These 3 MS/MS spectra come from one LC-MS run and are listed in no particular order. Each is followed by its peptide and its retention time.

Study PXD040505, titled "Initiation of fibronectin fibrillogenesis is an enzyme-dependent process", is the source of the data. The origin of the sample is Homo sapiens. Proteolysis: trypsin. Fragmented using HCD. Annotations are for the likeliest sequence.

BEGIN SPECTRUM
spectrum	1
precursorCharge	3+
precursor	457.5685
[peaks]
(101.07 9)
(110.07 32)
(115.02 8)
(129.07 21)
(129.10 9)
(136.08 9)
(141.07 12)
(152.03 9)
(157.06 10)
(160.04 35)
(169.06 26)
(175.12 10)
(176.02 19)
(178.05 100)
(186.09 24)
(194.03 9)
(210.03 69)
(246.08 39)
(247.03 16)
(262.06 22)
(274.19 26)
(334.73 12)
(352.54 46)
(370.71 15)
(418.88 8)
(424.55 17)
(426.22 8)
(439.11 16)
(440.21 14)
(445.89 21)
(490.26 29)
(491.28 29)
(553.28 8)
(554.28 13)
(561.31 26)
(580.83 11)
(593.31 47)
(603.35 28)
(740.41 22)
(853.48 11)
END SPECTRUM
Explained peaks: y1 (175.12) | y2 (274.19) | y4 (490.26) | y5 (603.35) | y6 (740.41) | y6²⁺ (370.71) | y9²⁺ (491.28) | y11²⁺ (593.31) | b2 (186.09) | y11-CH4SO²⁺ (561.31) | b2-NH3 (169.06) | Imm-Q (101.07) | Imm-H (110.07)
Candidate peptides:
1. GQGM[Oxidation]GAIHLSEVR (near certain, 99%)
Eluted at 26.1 min

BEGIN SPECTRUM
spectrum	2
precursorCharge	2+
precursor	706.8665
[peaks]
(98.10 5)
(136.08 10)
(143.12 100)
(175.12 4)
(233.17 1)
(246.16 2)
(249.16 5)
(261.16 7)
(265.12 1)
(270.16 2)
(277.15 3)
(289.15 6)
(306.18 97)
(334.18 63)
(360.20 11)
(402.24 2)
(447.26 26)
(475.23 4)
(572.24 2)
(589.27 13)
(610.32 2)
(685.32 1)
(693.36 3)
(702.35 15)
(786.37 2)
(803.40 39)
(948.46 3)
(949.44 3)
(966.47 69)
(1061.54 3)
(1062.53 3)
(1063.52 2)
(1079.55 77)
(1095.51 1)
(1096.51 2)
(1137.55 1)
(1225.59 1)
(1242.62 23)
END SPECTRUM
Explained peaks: y1 (175.12) | y2 (246.16) | y3 (360.20) | y4 (475.23) | y5 (589.27) | y6 (702.35) | y7 (803.40) | y8 (966.47) | y9 (1079.55) | y10 (1242.62) | b2 (334.18) | b3 (447.26) | b4 (610.32) | y5-NH3 (572.24) | y7-NH3 (786.37) | y8-H2O (948.46) | y8-NH3 (949.44) | y9-H2O (1061.54) | y10-NH3 (1225.59) | b5-H2O (693.36) | a1 (143.12) | a2 (306.18) | internal YL-CO (249.16) | internal YT (265.12) | internal YL (277.15) | Imm-Y (136.08)
Candidate peptides:
1. [Carbamidomethyl]-IYLYTLNDNAR (very likely, 85%)
Eluted at 36.0 min

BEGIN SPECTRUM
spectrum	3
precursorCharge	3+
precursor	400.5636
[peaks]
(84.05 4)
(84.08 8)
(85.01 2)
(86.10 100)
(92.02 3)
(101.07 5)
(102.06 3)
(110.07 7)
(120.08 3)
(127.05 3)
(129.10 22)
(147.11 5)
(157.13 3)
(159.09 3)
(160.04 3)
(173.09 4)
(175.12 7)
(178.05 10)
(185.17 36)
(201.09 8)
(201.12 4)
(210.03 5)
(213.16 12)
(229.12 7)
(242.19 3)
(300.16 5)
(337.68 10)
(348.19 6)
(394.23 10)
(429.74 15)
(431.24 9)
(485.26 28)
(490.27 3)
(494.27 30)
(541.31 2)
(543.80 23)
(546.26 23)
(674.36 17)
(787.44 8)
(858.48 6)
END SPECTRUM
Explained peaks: y1 (175.12) | y3 (431.24) | y4 (546.26) | y5 (674.36) | y5²⁺ (337.68) | y6 (787.44) | y6²⁺ (394.23) | y7 (858.48) | y7²⁺ (429.74) | y8²⁺ (494.27) | y9²⁺ (543.80) | b2 (213.16) | y8-H2O²⁺ (485.26) | a2 (185.17) | internal EA-CO (173.09) | internal EA (201.09) | internal VE-CO (201.12) | internal VE (229.12) | internal LK (242.19) | internal VEA (300.16) | Imm-E-H2O (84.05) | Imm-K-NH3 (84.08) | Imm-L/I (86.10) | Imm-Q (101.07) | Imm-E (102.06)
Candidate peptides:
1. IVEALKDQQR (near certain, 99%)
Eluted at 20.9 min